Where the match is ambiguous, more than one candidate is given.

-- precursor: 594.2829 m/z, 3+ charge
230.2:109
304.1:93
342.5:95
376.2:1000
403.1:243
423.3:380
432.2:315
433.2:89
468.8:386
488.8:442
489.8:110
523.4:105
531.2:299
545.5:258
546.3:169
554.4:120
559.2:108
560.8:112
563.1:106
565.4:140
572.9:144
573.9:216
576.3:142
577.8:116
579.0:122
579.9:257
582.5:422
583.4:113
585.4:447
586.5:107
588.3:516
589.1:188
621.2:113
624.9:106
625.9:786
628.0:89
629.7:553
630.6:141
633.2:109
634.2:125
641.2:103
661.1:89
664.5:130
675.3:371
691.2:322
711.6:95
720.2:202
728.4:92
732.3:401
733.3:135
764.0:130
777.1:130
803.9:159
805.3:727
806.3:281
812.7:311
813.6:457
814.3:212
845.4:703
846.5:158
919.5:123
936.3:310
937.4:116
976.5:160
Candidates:
- [TMT6plex]-LC[Carbamidomethyl]NDLMNC[Carbamidomethyl]VQER | 99%
Calculated monoisotopic mass: 1779.8269 Da; Mass error: -0.0 ppm; Bond coverage: 9 of 11; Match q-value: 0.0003
Peak labels: 625.9 [b8²⁺], 805.3 [y6], 845.4 [b5], 588.3 [precursor-H2O³⁺], 488.8 [b6²⁺], 582.5 [y9²⁺], 732.3 [b4], 468.8 [y7²⁺], 675.3 [b9²⁺], 691.2 [y5], 432.2 [y3], 936.3 [y7], 531.2 [y4], 806.3 [y6 M+1], 403.1 [y6²⁺], 976.5 [b6], 803.9 [b11²⁺], 846.5 [b5 M+1], 733.3 [b4 M+1], 937.4 [y7 M+1], 304.1 [y2], 433.2 [y3 M+1]

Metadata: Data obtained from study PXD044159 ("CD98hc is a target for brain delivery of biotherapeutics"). The sample comes from Homo sapiens. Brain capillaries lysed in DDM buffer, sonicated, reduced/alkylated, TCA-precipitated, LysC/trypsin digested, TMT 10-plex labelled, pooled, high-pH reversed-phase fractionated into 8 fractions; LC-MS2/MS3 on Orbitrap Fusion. Protease: trypsin. Tandem mass spectra were obtained on Orbitrap Fusion by means of CID fragmentation. MS2 resolution: low (0.5 m/z tolerance).